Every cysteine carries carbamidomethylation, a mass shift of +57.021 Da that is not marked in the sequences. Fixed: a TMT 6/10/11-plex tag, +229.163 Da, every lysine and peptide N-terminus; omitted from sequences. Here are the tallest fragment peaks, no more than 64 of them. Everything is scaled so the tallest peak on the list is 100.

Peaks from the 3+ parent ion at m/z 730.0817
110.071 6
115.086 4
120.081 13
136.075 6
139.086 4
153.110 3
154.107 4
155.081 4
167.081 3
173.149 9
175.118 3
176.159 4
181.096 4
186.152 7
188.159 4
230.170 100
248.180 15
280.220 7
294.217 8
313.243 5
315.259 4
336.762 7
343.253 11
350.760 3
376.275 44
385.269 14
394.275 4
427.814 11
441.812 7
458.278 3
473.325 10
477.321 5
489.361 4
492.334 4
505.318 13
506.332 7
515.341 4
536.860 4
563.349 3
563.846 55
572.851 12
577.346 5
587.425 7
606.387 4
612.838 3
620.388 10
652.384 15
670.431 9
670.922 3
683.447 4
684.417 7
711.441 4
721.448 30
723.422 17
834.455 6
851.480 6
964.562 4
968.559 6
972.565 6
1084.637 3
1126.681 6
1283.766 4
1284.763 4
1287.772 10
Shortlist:
- KIS(+79.97)LEDIQAFEK: almost certain, 99%
Modifications: phosphorylation on S3
Matched intensity: 56%
Bond coverage: 8 of 11
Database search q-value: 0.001
Protein match: DnaJ homolog subfamily C member 9 (DNAJC9, Q8WXX5)
Protein positions: 107-118
Species: Homo sapiens
Ions assigned: intact tag at 230.17, b6-H3PO4++ at 563.85, y1 at 376.28, y4 at 723.42, y3 at 652.38, b3-H3PO4++ at 385.27, imm(F) at 120.08, y2 at 505.32, b7-H3PO4++ at 620.39, b1++ at 294.22, b8-H3PO4++ at 684.42, b4-H3PO4++ at 441.81, b1 at 587.43, b5-H3PO4++ at 506.33, b6-H3PO4 at 1126.68, y5 at 851.48, y5-NH3 at 834.46, y6 at 964.56, b2++ at 350.76, b6++ at 612.84

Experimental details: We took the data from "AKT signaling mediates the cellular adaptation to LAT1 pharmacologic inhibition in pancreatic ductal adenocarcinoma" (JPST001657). The analysed material came from Homo sapiens. Proteolytic enzyme: trypsin. What were the spectra measured on? Q Exactive.